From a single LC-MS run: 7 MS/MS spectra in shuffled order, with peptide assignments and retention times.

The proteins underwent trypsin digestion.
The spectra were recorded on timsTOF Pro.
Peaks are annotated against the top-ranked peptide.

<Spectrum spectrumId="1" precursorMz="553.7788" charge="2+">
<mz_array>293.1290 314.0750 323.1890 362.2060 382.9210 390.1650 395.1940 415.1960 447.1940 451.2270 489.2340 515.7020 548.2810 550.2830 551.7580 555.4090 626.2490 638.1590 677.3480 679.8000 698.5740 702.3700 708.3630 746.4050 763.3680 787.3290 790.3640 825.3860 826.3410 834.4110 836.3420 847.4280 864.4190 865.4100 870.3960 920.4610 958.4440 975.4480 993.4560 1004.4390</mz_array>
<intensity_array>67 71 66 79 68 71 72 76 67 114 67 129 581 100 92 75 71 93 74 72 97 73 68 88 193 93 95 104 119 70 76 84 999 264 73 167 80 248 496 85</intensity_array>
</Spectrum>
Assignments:
451.23,y3+
548.28,y4+
763.37,y6+
864.42,y7+
993.46,y8+
975.45,y8-H2O+
Match: IETSQPEFR
Certainty: very high, 99%
Retention time: 25.4 min

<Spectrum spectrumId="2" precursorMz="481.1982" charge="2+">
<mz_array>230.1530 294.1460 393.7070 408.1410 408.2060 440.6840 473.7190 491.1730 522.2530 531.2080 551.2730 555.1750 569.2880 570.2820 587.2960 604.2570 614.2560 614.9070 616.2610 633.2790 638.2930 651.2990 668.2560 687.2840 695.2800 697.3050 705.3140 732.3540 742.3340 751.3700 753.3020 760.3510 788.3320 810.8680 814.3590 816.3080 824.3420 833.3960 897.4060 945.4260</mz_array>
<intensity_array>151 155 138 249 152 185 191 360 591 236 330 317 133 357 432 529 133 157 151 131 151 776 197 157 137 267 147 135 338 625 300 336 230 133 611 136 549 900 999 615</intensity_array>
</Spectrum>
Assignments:
294.15,y2+
522.25,y4+
651.30,y5+
814.36,y6+
555.18,b4+
668.26,b5+
587.30,y5-CH4SO+
491.17,b4-CH4SO+
604.26,b5-CH4SO+
Match: M(ox)YEDLM(ox)K
Certainty: very high, 99%
Retention time: 13.7 min

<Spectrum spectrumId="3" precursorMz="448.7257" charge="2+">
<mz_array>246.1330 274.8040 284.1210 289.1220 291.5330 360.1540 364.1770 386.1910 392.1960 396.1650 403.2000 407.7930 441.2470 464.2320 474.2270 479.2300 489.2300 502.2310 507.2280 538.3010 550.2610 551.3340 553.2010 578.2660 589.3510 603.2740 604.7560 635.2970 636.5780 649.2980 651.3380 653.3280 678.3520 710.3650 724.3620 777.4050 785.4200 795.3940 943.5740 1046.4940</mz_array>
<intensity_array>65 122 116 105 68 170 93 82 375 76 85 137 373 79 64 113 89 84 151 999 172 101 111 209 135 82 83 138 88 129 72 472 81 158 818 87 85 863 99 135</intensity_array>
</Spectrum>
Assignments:
441.25,y3+
538.30,y4+
653.33,y5+
724.36,y6+
795.39,y7+
603.27,b6+
284.12,int. ADP
360.15,int. DPF
392.20,int. PFF
Match: TAADPFFK
Certainty: very high, 99%
Retention time: 38.9 min

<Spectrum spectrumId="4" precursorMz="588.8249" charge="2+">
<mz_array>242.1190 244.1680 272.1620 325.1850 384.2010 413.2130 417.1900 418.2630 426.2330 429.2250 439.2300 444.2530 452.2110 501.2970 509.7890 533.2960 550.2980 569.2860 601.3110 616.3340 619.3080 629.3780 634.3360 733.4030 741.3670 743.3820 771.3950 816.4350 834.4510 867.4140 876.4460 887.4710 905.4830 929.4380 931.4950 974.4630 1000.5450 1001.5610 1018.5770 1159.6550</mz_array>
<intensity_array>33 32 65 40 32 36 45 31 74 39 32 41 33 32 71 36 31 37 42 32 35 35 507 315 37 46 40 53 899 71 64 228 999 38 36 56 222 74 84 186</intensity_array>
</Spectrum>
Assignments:
418.26,y4+
533.30,y5+
634.34,y6+
733.40,y7+
834.45,y8+
905.48,y9+
1018.58,y10+
509.79,y10++
272.16,b3+
616.33,y6-H2O+
816.44,y8-H2O+
887.47,y9-H2O+
1000.55,y10-H2O+
1001.56,y10-NH3+
325.19,b4-H2O+
426.23,b5-H2O+
741.37,b8-H2O+
244.17,a3+
Match: SAIATVTDVTAK
Certainty: very high, 99%
Retention time: 36.1 min

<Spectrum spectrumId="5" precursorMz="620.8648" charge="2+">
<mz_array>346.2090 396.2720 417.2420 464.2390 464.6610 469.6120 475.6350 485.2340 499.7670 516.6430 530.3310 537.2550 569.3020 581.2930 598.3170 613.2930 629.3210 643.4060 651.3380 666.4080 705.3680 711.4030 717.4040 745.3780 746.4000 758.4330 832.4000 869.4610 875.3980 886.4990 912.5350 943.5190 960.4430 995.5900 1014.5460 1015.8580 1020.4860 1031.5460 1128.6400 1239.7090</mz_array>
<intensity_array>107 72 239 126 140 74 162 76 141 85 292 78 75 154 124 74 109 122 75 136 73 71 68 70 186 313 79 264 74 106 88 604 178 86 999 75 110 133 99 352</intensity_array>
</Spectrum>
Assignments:
346.21,y3+
417.24,y4+
530.33,y5+
643.41,y6+
758.43,y7+
886.50,y8+
943.52,y9+
1014.55,y10+
598.32,b6+
711.40,b7+
869.46,y8-NH3+
581.29,b6-NH3+
Match: ILAGQDLIAQAK
Certainty: very high, 99%
Retention time: 48.8 min

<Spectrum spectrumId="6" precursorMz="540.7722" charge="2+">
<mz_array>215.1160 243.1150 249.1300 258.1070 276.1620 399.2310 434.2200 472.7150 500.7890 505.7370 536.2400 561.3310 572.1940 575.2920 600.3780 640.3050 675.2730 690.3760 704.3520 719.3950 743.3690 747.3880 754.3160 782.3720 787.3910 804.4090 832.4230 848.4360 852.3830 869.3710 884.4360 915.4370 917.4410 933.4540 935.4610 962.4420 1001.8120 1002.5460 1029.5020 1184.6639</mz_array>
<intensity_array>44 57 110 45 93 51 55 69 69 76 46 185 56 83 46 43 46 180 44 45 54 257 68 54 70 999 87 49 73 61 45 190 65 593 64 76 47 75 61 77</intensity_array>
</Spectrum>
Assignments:
276.16,y2+
561.33,y5+
690.38,y6+
747.39,y7+
804.41,y8+
933.45,y9+
787.39,y8-NH3+
915.44,y9-H2O+
258.11,int. GEA
Match: FEGGEATITR
Certainty: very high, 99%
Retention time: 22.7 min

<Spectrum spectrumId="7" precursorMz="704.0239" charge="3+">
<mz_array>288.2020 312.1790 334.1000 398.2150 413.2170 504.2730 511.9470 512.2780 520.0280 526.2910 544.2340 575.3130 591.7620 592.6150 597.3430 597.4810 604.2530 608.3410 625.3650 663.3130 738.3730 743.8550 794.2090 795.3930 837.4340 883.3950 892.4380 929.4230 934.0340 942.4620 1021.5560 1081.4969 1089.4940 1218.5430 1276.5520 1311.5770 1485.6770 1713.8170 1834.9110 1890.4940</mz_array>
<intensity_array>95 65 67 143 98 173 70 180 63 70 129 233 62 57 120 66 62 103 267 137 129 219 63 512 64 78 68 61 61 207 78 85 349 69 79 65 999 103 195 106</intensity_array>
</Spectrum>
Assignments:
288.20,y2+
504.27,y4+
575.31,y5+
738.37,y6+
795.39,y7+
942.46,y8+
1089.49,y9+
1218.54,y10+
1485.68,y13+
892.44,y16++
526.29,b5+
625.37,b6+
1021.56,b10+
608.34,b6-NH3+
Match: VINAQVPLGEM(ox)FGYATDLR
Certainty: very high, 99%
Retention time: 76.0 min